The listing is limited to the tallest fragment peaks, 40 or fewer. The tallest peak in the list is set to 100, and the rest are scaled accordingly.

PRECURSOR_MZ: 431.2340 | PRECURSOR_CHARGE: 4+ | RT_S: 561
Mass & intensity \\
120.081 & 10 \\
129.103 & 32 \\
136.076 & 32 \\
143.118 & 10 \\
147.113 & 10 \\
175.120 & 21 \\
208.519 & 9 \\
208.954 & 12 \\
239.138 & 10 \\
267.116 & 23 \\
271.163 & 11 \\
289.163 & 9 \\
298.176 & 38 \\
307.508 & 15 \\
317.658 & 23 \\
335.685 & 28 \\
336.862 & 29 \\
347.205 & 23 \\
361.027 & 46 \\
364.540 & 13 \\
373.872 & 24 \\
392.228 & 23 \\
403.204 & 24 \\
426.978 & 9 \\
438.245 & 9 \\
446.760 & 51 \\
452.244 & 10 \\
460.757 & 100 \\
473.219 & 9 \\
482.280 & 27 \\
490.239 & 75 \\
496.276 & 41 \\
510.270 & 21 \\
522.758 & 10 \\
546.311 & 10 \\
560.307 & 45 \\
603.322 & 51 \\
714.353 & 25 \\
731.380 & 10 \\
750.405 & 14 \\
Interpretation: IRRDELHAQLSNNR (firm)
PTMs: none | Precursor mass error: -0.7 ppm | Share of listed intensity explained: 53% | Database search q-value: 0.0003
Identified fragments: b7(2+) (460.757) | y4 (490.239) | y5 (603.322) | b9(2+) (560.307) | b8(2+) (496.276) | b5(2+) (335.685) | y6-17 (714.353) | y3 (403.204) | b9(3+) (373.872) | b6(2+) (392.228) | y1 (175.120) | b7(3+) (307.508) | b4(2+) (271.163) | y6 (731.380) | b7-17(2+) (452.244) | y2 (289.163) | p-17(4+) (426.978)

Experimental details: The sample was digested using trypsin. Fragmentation by HCD; spectra measured on Q Exactive.